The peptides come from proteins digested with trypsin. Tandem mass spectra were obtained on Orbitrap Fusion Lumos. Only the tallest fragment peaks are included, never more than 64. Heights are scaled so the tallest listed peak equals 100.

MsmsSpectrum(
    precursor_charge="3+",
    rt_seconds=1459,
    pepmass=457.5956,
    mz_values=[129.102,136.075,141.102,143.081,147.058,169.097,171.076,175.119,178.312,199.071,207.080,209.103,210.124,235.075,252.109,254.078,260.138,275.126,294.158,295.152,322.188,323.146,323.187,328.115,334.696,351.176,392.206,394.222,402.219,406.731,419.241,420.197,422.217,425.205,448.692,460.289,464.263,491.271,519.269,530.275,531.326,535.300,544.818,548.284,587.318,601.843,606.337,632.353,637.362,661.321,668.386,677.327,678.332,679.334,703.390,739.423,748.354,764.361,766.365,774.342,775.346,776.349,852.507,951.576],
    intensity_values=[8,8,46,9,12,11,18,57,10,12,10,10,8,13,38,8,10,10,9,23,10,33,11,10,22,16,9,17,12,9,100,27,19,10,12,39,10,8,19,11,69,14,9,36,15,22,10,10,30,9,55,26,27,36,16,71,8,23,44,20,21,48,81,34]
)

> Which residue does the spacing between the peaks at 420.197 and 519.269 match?
They sit 99.072 apart, and that matches valine (V) (residue mass 99.068).

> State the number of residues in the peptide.
14 residues long.

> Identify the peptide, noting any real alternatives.
PAGGHVLAHAATIR
Reliability: confident, 99%
Runners-up: n/a

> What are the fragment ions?
y8: 852.51
y7: 739.42
y5: 531.33
y1: 175.12
y6: 668.39
a2: 141.10
y4: 460.29
internal GGH: 252.11
y9: 951.58
internal AGGH: 323.15
y13 2+: 637.36
b5: 420.20
y12 2+: 601.84
y6 2+: 334.70
b6: 519.27
internal GGHV: 351.18
b8: 703.39
b2: 169.10
internal LAH: 322.19
internal AH: 209.10
b6 2+: 260.14
b7: 632.35
a5: 392.21
internal AA: 143.08
internal GHV: 294.16
y10 2+: 544.82
a6: 491.27

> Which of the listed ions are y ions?
y1, y4, y5, y6, y7, y8, y9, y10, y12 and y13.

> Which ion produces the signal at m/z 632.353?
It is b7 at m/z 632.353: the first 7 residues (PAGGHVL), charge 1+.

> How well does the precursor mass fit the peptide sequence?
Taking 457.5932 as the calculated m/z, the error equals +5.2 ppm.

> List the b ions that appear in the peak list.
b2, b5, b6, b7 and b8.